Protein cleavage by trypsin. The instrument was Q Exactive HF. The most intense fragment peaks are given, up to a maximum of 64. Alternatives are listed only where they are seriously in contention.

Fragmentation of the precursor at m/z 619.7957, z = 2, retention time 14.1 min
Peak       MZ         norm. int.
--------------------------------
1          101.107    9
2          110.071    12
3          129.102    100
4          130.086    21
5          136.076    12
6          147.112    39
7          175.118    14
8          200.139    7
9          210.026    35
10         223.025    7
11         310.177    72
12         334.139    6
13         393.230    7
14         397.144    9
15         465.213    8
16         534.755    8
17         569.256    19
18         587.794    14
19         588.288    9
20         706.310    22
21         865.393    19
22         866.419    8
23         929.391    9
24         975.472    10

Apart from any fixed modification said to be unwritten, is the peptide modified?
Yes, the following: oxidation on M4.

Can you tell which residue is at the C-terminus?
Residue: lysine (K).

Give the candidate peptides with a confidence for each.
KASM[+15.9949]VHSGDYK [firm, 99%]

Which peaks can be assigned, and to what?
{"a1": 101.11, "immonium H": 110.07, "y1-H2O": 129.10, "y1-NH3": 130.09, "immonium Y": 136.08, "y1": 147.11, "b2": 200.14, "y2": 310.18, "internal HSGD": 397.14, "b9++": 465.21, "y5": 569.26, "parent-CH4SO++": 587.79, "y6": 706.31}